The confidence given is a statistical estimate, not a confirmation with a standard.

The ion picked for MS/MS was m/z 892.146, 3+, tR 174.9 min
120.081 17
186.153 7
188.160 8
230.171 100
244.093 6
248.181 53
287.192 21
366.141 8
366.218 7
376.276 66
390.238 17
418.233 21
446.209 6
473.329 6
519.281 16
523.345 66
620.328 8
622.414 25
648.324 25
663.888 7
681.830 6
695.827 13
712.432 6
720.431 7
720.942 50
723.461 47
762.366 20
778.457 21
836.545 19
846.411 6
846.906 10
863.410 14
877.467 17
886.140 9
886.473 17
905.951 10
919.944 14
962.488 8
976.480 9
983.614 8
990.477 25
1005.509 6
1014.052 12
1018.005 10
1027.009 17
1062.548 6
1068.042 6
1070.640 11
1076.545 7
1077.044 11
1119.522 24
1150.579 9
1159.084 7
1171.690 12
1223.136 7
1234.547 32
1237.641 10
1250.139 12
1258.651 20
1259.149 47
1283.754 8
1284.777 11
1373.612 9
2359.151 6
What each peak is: 120.081 -> F immonium | 230.171 -> whole tag | 244.093 -> int. EN | 287.192 -> b1 | 376.276 -> y1 | 390.238 -> a2 | 418.233 -> b2 | 519.281 -> b3 | 523.345 -> y2 | 620.328 -> a4 | 622.414 -> y3 | 648.324 -> b4 | 695.827 -> b10^2 | 712.432 -> y10-NH3^2 | 720.942 -> y10^2 | 723.461 -> y4 | 762.366 -> b5 | 778.457 -> y11^2 | 836.545 -> y5 | 846.411 -> b13^2 | 846.906 -> b13^2 13C | 886.140 -> precursor-H2O^3 | 886.473 -> precursor-NH3^3 | 919.944 -> b14^2 | 962.488 -> a7 | 976.480 -> b15^2 | 983.614 -> y6 | 990.477 -> b7 | 1014.052 -> y15^2 | 1018.005 -> b16-H2O^2 | 1027.009 -> b16^2 | 1070.640 -> y7 | 1076.545 -> b17^2 | 1077.044 -> b17^2 13C | 1119.522 -> b8 | 1171.690 -> y8 | 1234.547 -> b9 | 1284.777 -> y9 | 1373.612 -> b10-NH3
Interpretation: [TMT6plex]-GMTENEVEDRLTSFITVFK[TMT6plex]
Est. probability: 0.99
Could also be: none
Calculated monoisotopic mass: 2673.4089 Da | Intensity explained: 73% | Cleavages seen: 17 of 18 | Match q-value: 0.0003 | Source protein: Cullin-2 (CUL2, Q13617) | Residues: 405-423 | Organism: Homo sapiens | Order not shown by the fragments: E6-V7

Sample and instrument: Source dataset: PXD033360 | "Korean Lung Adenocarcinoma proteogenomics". The sample was prepared from Homo sapiens. Sample details: material: lung tissue; clinical group: never-smoker lung adenocarcinoma without EGFR or ALK alteration; extract: tryptic peptides, high-pH reversed-phase fraction, global proteome; fraction: 8. Enzyme used for proteolysis: trypsin. MS/MS on Q Exactive, fragmentation by HCD.